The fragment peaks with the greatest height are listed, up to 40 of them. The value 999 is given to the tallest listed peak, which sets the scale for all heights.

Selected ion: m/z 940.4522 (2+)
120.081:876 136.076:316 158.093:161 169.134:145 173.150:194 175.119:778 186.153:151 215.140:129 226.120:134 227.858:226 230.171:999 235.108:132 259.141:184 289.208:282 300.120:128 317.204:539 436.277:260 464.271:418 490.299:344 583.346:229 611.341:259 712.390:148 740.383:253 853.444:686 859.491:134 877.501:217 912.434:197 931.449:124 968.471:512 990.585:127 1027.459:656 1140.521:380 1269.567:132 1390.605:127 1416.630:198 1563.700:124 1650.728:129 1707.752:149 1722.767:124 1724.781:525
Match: [TMT6plex]-SFFEGDDFSETLTR
ID confidence: high, 99%
Runners-up: none
Mass error: +3.2 ppm
Share of listed intensity explained: 77%
Bond coverage: 8 of 13
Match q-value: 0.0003
Protein's organism: Drosophila melanogaster
Peptide ends: one end was not made by the enzyme
Order not shown by the fragments: G5-D6, F8-E10, T11-T13
Identified fragments: 120.081 = Imm-F; 158.093 = y1-NH3+; 175.119 = y1+; 215.140 = int TL; 230.171 = intact tag; 235.108 = int FS; 259.141 = y2-NH3+; 289.208 = a1+; 317.204 = b1+; 436.277 = a2+; 464.271 = b2+; 490.299 = y4+; 583.346 = a3+; 611.341 = b3+; 712.390 = a4+; 740.383 = b4+; 853.444 = y7+; 912.434 = b6+; 931.449 = prec-H2O++; 968.471 = y8+; 1027.459 = b7+; 1140.521 = y10+; 1269.567 = y11+; 1390.605 = b10+; 1416.630 = y12+; 1563.700 = y13+

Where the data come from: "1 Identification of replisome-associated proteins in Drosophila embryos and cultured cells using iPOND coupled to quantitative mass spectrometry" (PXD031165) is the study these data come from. The material is from Drosophila melanogaster. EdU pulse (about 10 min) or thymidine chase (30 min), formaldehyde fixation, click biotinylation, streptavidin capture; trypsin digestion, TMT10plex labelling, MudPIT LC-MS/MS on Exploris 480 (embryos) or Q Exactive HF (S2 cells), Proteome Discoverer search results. Peptides were produced with trypsin as the protease. Fragment ions were generated by HCD.